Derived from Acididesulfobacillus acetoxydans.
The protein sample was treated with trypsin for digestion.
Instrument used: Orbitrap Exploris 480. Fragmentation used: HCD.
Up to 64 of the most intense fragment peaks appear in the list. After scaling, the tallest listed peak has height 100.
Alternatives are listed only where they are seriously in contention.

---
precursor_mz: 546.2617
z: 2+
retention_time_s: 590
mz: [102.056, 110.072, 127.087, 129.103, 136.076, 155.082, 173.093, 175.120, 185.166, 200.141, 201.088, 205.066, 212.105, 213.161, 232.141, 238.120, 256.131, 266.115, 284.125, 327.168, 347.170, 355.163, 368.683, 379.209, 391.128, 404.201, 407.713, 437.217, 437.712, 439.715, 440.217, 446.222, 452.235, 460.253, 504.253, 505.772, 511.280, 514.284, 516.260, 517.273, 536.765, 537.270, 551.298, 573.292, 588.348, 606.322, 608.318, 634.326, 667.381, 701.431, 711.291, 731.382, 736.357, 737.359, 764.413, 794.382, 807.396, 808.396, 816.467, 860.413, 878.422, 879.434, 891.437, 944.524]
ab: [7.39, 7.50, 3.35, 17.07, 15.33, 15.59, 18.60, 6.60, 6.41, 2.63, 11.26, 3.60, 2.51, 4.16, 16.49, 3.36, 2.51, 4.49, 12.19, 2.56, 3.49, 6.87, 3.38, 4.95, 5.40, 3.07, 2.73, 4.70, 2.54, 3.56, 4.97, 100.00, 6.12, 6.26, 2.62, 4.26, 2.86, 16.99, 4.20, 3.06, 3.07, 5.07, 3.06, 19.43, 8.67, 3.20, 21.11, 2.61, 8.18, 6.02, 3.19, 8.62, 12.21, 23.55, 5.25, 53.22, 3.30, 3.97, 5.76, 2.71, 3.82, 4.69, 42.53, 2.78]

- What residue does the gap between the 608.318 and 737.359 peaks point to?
  They sit 129.041 apart, and that matches glutamate (E) (residue mass 129.043).

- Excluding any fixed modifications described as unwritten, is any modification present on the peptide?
  Negative.

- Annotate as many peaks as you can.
  175.120,y(1)
551.298,y(4)
608.318,y(5)
737.359,y(6)
794.382,y(7)
891.437,y(8)
446.222,y(8)²⁺
201.088,b(2)
355.163,b(4)
437.217,y(8)-H2O²⁺
437.712,y(8)-NH3²⁺
173.093,a(2)
327.168,a(4)
127.087,PG-CO internal
155.082,PG internal
266.115,EPG-H2O internal
284.125,EPG internal
440.217,PGEGV internal
102.056,Imm-E
136.076,Imm-Y

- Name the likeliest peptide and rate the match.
  * AEPGEGVNYR (almost certain, 99%)

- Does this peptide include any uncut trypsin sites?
  Missed cleavages: none.

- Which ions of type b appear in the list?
  b2 and b4.

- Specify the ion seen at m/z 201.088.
  The peak at m/z 201.088 is the ion b(2), which here means the first 2 residues (AE), charge 1+.

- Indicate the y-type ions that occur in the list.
  y1, y4, y5, y6, y7 and y8.